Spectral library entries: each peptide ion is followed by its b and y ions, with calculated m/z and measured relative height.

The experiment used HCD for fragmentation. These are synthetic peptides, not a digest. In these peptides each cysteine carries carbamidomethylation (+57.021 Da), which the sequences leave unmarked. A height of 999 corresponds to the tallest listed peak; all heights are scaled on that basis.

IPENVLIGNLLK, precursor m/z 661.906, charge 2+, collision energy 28
```text
m/z=147.113, I=173 <y(1)>
m/z=211.144, I=112 <b(2)>
m/z=260.197, I=68 <y(2)>
m/z=340.187, I=44 <b(3)>
m/z=454.230, I=40 <b(4)>
m/z=487.324, I=43 <y(4)>
m/z=544.345, I=113 <y(5)>
m/z=553.298, I=150 <b(5)>
m/z=605.364, I=999 <y(11)++>
m/z=657.429, I=132 <y(6)>
m/z=666.382, I=64 <b(6)>
m/z=770.513, I=175 <y(7)>
m/z=779.466, I=55 <b(7)>
m/z=983.625, I=97 <y(9)>
m/z=1112.667, I=127 <y(10)>
m/z=1209.720, I=92 <y(11)>
```

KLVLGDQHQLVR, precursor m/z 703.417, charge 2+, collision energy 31
```text
m/z=175.119, I=999 <y(1)>
m/z=242.186, I=117 <b(2)>
m/z=274.187, I=123 <y(2)>
m/z=341.255, I=199 <b(3)>
m/z=387.271, I=77 <y(3)>
m/z=454.339, I=164 <b(4)>
m/z=476.752, I=131 <y(8)++>
m/z=515.330, I=86 <y(4)>
m/z=533.294, I=204 <y(9)++>
m/z=582.828, I=434 <y(10)++>
m/z=626.387, I=115 <b(6)>
m/z=639.370, I=304 <y(11)++>
m/z=652.389, I=109 <y(5)>
m/z=780.448, I=382 <y(6)>
m/z=895.474, I=148 <y(7)>
m/z=952.496, I=883 <y(8)>
m/z=1065.580, I=884 <y(9)>
m/z=1164.648, I=441 <y(10)>
m/z=1277.732, I=138 <y(11)>
```

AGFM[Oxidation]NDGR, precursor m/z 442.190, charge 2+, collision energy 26
```text
m/z=129.066, I=114 <b(2)>
m/z=175.119, I=84 <y(1)>
m/z=231.109, I=68 <y(4)++>
m/z=232.140, I=406 <y(2)>
m/z=276.134, I=230 <b(3)>
m/z=304.626, I=276 <y(5)++>
m/z=347.167, I=131 <y(3)>
m/z=378.161, I=921 <y(6)++>
m/z=406.671, I=333 <y(7)++>
m/z=423.170, I=76 <b(4)>
m/z=461.210, I=797 <y(4)>
m/z=608.246, I=999 <y(5)>
m/z=652.240, I=25 <b(6)>
m/z=755.314, I=182 <y(6)>
m/z=812.336, I=183 <y(7)>
```

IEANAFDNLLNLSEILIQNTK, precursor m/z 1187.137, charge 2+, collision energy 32
```text
m/z=147.113, I=292 <y(1)>
m/z=243.134, I=581 <b(2)>
m/z=248.160, I=382 <y(2)>
m/z=314.171, I=301 <b(3)>
m/z=362.203, I=715 <y(3)>
m/z=428.214, I=214 <b(4)>
m/z=490.262, I=944 <y(4)>
m/z=499.251, I=391 <b(5)>
m/z=603.346, I=999 <y(5)>
m/z=716.430, I=803 <y(6)>
m/z=761.346, I=63 <b(7)>
m/z=829.514, I=272 <y(7)>
m/z=875.389, I=185 <b(8)>
m/z=958.557, I=186 <y(8)>
m/z=988.473, I=234 <b(9)>
m/z=1045.589, I=541 <y(9)>
m/z=1158.673, I=292 <y(10)>
m/z=1272.716, I=398 <y(11)>
m/z=1385.800, I=367 <y(12)>
m/z=1498.884, I=77 <y(13)>
m/z=1612.927, I=60 <y(14)>
m/z=1727.954, I=92 <y(15)>
m/z=1875.022, I=63 <y(16)>
```

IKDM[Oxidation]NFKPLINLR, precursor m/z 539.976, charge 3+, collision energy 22
```text
m/z=175.119, I=17 <y(1)>
m/z=242.186, I=127 <b(2)>
m/z=288.203, I=12 <y(2)>
m/z=357.213, I=95 <b(3)>
m/z=363.237, I=589 <y(6)++>
m/z=402.246, I=33 <y(3)>
m/z=427.285, I=39 <y(7)++>
m/z=447.231, I=245 <b(7)++>
m/z=495.758, I=37 <b(8)++>
m/z=515.330, I=90 <y(4)>
m/z=552.299, I=62 <b(9)++>
m/z=557.840, I=22 <y(9)++>
m/z=608.842, I=65 <b(10)++>
m/z=618.292, I=20 <b(5)>
m/z=628.414, I=46 <y(5)>
m/z=631.358, I=100 <y(10)++>
m/z=688.871, I=999 <y(11)++>
m/z=722.405, I=12 <b(12)++>
m/z=725.467, I=693 <y(6)>
m/z=752.919, I=257 <y(12)++>
m/z=765.360, I=205 <b(6)>
m/z=853.562, I=11 <y(7)>
m/z=893.455, I=140 <b(7)>
```

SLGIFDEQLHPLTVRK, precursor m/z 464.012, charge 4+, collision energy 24
```text
m/z=147.113, I=8 <y(1)>
m/z=201.123, I=216 <b(2)>
m/z=258.145, I=97 <b(3)>
m/z=303.214, I=6 <y(2)>
m/z=357.237, I=43 <y(6)++>
m/z=364.561, I=2 <y(9)+++>
m/z=371.229, I=40 <b(4)>
m/z=407.575, I=4 <y(10)+++>
m/z=425.767, I=52 <y(7)++>
m/z=445.917, I=15 <y(11)+++>
m/z=482.309, I=73 <y(8)++>
m/z=494.940, I=407 <y(12)+++>
m/z=503.330, I=13 <y(4)>
m/z=518.297, I=16 <b(5)>
m/z=532.635, I=39 <y(13)+++>
m/z=546.338, I=94 <y(9)++>
m/z=551.642, I=55 <y(14)+++>
m/z=569.646, I=2 <b(15)+++>
m/z=589.337, I=13 <y(15)+++>
m/z=610.859, I=220 <y(10)++>
m/z=616.414, I=3 <y(5)>
m/z=668.373, I=422 <y(11)++>
m/z=713.467, I=98 <y(6)>
m/z=741.907, I=999 <y(12)++>
m/z=762.367, I=3 <b(7)>
m/z=798.449, I=2 <y(13)++>
m/z=826.960, I=5 <y(14)++>
m/z=850.526, I=22 <y(7)>
m/z=963.610, I=3 <y(8)>
```

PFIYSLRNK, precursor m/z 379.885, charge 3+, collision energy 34
```text
m/z=147.113, I=56 <y(1)>
m/z=245.128, I=294 <b(2)>
m/z=261.156, I=141 <y(2)>
m/z=309.190, I=29 <y(5)++>
m/z=358.213, I=77 <b(3)>
m/z=390.722, I=162 <y(6)++>
m/z=417.257, I=78 <y(3)>
m/z=447.264, I=64 <y(7)++>
m/z=520.798, I=27 <y(8)++>
m/z=530.341, I=107 <y(4)>
m/z=617.373, I=590 <y(5)>
m/z=780.436, I=999 <y(6)>
m/z=893.520, I=92 <y(7)>
```

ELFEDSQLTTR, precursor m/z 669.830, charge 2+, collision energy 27
```text
m/z=175.119, I=56 <y(1)>
m/z=243.134, I=426 <b(2)>
m/z=276.167, I=141 <y(2)>
m/z=353.198, I=3 <y(6)++>
m/z=377.214, I=354 <y(3)>
m/z=390.202, I=90 <b(3)>
m/z=410.712, I=3 <y(7)++>
m/z=475.233, I=15 <y(8)++>
m/z=490.298, I=271 <y(4)>
m/z=519.245, I=26 <b(4)>
m/z=548.767, I=245 <y(9)++>
m/z=605.309, I=18 <y(10)++>
m/z=618.357, I=179 <y(5)>
m/z=634.272, I=23 <b(5)>
m/z=705.389, I=504 <y(6)>
m/z=721.304, I=11 <b(6)>
m/z=820.416, I=999 <y(7)>
m/z=849.362, I=12 <b(7)>
m/z=949.458, I=835 <y(8)>
m/z=962.447, I=15 <b(8)>
m/z=1096.527, I=813 <y(9)>
m/z=1209.611, I=14 <y(10)>
```